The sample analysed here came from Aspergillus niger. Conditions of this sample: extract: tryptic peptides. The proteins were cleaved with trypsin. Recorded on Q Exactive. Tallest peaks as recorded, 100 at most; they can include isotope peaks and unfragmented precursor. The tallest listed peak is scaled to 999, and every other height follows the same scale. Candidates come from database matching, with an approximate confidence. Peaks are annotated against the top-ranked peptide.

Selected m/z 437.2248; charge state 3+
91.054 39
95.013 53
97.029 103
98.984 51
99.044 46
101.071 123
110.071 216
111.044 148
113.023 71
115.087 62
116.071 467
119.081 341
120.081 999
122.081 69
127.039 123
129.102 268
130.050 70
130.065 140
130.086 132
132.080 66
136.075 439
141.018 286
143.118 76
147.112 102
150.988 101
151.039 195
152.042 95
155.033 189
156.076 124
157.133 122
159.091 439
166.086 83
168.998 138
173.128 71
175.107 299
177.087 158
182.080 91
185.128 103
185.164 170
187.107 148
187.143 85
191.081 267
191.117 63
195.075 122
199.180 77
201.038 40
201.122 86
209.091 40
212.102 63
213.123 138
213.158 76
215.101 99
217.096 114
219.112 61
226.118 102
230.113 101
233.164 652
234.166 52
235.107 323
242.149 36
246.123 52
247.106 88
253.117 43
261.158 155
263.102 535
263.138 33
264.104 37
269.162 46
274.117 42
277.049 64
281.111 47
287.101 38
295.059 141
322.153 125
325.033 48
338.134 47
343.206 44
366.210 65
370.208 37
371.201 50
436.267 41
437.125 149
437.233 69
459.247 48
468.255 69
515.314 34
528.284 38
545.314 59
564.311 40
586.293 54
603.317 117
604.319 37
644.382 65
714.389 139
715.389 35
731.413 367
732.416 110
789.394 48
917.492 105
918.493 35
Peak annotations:
y1 +K 147.11
y2 +N 261.16
y4 +RQ 545.31
y5 +V 644.38
y6 +S 731.41
y6++ 366.21
y7 +W 917.49
y7++ 459.25
b2 +TQ 230.11
y1-H2O 129.10
y1-NH3 130.09
y3-H2O 371.20
y4-NH3 528.28
y6-NH3 714.39
b2-H2O 212.10
Imm-Q 101.07
Imm-Y 136.08
Imm-W 159.09
y6-NH3 isotope 715.39
y6 isotope 732.42
y7 isotope 918.49
Assignment: TQYWSVRQNK
Assignment confidence: 0.98
Chemical formula: C58H88N18O17; Calculated mass: 1308.6575 Da; Precursor error: -3.7 ppm; Matched intensity: 23%; Bond coverage: 7 of 9; Measured neutral mass: 1308.653 Da; Cleavage: one end was not made by the enzyme; Order not shown by the fragments: T1-Q2, R7-Q8